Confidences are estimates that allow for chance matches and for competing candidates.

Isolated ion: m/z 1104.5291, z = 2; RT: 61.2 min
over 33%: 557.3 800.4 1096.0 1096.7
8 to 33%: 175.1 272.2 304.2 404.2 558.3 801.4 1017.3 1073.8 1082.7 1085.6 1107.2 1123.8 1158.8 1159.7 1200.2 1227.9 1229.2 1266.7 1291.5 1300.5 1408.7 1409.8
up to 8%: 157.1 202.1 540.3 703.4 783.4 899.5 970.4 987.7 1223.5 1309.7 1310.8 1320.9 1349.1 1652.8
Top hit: RDLGDQDVSNSFTQVLEER
ID confidence: 90%
PTMs: none
Molecular formula: C91H146N28O36
Matched intensity: 50%
Bonds covered: 6 of 18
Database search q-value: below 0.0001
Protein match: NEDD4-binding protein 3 (N4bp3, Q8C7U1)
Position in protein: 264-282
Order not fixed by the main ion series: R1-D2, L3-D5, Q6-D7, S9-E17
What each peak is: y1-H2O at 157.1 | y1 at 175.1 | b2 at 272.2 | y2 at 304.2 | b5-NH3 at 540.3 | b5 at 557.3 | b5 iso1 at 558.3 | b7-NH3 at 783.4 | b7 at 800.4 | b7 iso1 at 801.4 | b8 at 899.5 | precursor-H2O 2+ at 1096.0 | y11 at 1309.7 | y12 at 1408.7 | y12 iso1 at 1409.8

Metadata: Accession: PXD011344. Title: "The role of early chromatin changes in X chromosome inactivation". Species sampled: Mus musculus. Recorded for this sample: strain: TX1072 female embryonic stem cell line or derived clone; material: embryonic stem cell nuclear extract; extract: anti-FLAG immunoprecipitation, on-bead digest. Proteolytic enzyme: trypsin. The spectra come from Orbitrap Fusion, and fragmentation was by HCD. Low-resolution MS/MS; allow 0.5 m/z on fragment masses.